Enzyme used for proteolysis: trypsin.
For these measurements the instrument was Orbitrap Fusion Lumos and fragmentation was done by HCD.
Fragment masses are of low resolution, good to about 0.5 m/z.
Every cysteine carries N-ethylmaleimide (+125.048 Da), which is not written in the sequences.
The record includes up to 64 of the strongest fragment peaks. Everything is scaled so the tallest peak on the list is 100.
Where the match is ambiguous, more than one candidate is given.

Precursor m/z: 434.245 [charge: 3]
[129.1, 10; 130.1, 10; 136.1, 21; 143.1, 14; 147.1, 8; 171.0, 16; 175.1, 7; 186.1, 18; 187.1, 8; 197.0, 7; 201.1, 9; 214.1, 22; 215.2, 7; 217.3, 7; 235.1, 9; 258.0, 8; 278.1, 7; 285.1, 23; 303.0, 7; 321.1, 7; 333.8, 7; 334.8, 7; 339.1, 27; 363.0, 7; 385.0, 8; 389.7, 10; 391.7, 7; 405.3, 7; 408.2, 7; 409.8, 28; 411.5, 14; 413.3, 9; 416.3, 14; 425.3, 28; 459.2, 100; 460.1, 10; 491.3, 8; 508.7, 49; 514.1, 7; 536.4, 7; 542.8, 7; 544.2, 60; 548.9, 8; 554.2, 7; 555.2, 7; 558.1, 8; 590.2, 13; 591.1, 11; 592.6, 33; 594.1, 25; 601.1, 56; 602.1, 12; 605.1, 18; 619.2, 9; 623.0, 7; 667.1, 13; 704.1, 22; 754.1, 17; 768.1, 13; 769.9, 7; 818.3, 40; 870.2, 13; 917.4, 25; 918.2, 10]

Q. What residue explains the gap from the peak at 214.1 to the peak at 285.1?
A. The residue mass of alanine (A) is 71.0, which matches the gap of 71.0.

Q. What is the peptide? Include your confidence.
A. VNAVVSELRGEK (prob. 0.99)

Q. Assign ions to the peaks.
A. 459.2 is y8++, 544.2 is y10++, 601.1 is y11++, 508.7 is y9++, 818.3 is y7, 409.8 is y7++, 917.4 is y8, 285.1 is b3, 214.1 is b2, 186.1 is a2, 129.1 is y1-H2O, 918.2 is y8 iso1, 147.1 is y1, 258.0 is y2-H2O, 197.0 is b2-NH3